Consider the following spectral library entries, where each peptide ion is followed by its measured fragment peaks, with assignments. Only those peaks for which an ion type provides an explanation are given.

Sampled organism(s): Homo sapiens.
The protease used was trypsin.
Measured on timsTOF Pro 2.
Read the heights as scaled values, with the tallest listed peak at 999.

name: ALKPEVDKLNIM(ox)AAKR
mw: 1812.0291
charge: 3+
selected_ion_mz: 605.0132
mz: [441.195, 528.322, 592.320, 599.346, 637.862, 682.374, 693.878, 705.401, 741.903, 742.394, 755.449, 805.962, 814.947, 819.445, 868.528, 881.493, 932.530, 1403.765, 1436.817, 1500.806, 1564.908, 1628.882]
relInt: [35, 76, 43, 24, 26, 31, 34, 31, 33, 60, 44, 20, 21, 74, 58, 54, 58, 40, 325, 999, 117, 90]
label: ["internal-PEVD", "y5-CH4SO", "y5", "p-NH3³⁺", "y11²⁺", "internal-PEVDKL", "y12-NH3²⁺", "y6", "y13-H2O²⁺", "y13-NH3²⁺", "y7-CH4SO", "y14-H2O²⁺", "y14²⁺", "y7", "y8-CH4SO", "b8", "y8", "y12", "y13-CH4SO", "y13", "y14-CH4SO", "y14"]
Confidence in the match: 0.99

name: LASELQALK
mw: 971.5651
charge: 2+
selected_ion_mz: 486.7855
mz: [331.231, 430.252, 459.293, 514.289, 572.376, 614.349, 625.331, 642.349, 683.402, 695.368, 701.416, 713.394, 770.436, 788.447, 809.443, 841.474, 842.465, 859.485]
relInt: [45, 17, 70, 14, 200, 16, 14, 66, 15, 26, 199, 37, 76, 999, 30, 117, 28, 619]
label: ["y3", "y8²⁺", "y4", "b5", "y5", "a6", "b6-NH3", "b6", "y6-H2O", "b7-H2O", "y6", "b7", "y7-H2O", "y7", "b8-NH3", "y8-H2O", "y8-NH3", "y8"]
Confidence in the match: 0.99